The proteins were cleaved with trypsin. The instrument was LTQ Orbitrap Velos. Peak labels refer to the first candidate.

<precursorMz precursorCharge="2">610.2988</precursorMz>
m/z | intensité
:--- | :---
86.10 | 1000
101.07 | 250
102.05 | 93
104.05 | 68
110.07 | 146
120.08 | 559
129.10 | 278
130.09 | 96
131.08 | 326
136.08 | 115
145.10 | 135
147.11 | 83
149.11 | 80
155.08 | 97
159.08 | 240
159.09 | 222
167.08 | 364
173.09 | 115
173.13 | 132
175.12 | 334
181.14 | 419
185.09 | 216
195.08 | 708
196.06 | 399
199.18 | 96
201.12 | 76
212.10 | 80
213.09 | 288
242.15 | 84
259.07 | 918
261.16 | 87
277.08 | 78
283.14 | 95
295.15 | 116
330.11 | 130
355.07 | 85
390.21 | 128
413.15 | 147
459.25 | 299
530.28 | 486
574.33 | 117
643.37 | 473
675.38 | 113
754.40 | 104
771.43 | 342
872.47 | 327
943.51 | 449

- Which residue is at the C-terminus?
  Arginine (R).

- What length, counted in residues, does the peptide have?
  Length: 10 residues.

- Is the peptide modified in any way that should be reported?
  Yes. The peptide carries the following: oxidation on M2 and a heavy SILAC label on R10.

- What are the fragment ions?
  181.14: y1, 459.25: y3, 530.28: y4, 643.37: y5, 771.43: y6, 872.47: y7, 943.51: y8, 277.08: b2, 295.15: y2-NH3, 754.40: y6-NH3, 213.09: b2-CH4SO, 259.07: b2-H2O, 330.11: b3-H2O, 102.05: a1, 145.10: internal AT-CO, 155.08: internal AT-H2O, 173.09: internal AT, 242.15: internal QL, 86.10: Imm-L/I, 101.07: Imm-Q, 104.05: Imm-M, 120.08: Imm-F

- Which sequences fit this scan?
  EM[+15.9949]ATQLAFMR[+6.0201], 99%

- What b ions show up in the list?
  b2.

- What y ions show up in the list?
  y1, y3, y4, y5, y6, y7 and y8.